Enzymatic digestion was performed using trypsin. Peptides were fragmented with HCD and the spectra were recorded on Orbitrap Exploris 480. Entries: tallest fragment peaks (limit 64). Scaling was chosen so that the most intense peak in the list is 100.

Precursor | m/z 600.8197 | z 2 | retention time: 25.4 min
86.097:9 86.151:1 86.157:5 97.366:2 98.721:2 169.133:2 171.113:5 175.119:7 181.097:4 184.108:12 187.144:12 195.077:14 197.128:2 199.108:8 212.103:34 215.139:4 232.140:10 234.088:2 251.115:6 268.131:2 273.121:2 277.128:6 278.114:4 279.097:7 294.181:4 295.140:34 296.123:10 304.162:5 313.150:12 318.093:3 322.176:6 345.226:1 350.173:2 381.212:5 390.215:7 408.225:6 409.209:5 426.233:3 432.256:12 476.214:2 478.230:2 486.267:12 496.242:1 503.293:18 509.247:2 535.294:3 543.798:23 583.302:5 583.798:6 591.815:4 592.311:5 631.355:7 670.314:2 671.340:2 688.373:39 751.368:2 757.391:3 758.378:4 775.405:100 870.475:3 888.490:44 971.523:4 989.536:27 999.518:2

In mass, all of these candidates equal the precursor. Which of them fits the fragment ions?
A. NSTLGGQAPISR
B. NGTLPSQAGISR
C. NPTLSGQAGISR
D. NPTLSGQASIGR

D fits best. Matched b and y ions stand at 2 for A, 7 for B, 12 for C and 14 for D.

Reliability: 99%
Peak identities:
  775.405 y8
  888.490 y9
  688.373 y7
  295.140 b3-H2O
  212.103 b2
  989.536 y10
  543.798 y11++
  503.293 y5
  195.077 b2-NH3
  432.256 y4
  486.267 y5-NH3
  313.150 b3
  187.144 int. TL-CO
  184.108 a2
  232.140 y2
  296.123 b3-NH3
  86.097 imm(L/I)
  199.108 int. PT
  631.355 y6
  175.119 y1
  408.225 b4-H2O
  592.311 parent-NH3++
  409.209 b4-NH3
  171.113 int. IG
  971.523 y10-H2O
  181.097 int. PT-H2O
  758.378 y8-NH3
  215.139 int. TL
  591.815 parent-H2O++
  426.233 b4
  870.475 y9-H2O
  757.391 y8-H2O
  197.128 int. TL-H2O
  273.121 int. SGQ
  751.368 b8-H2O
  671.340 y7-NH3
  345.226 y3
  496.242 b5-NH3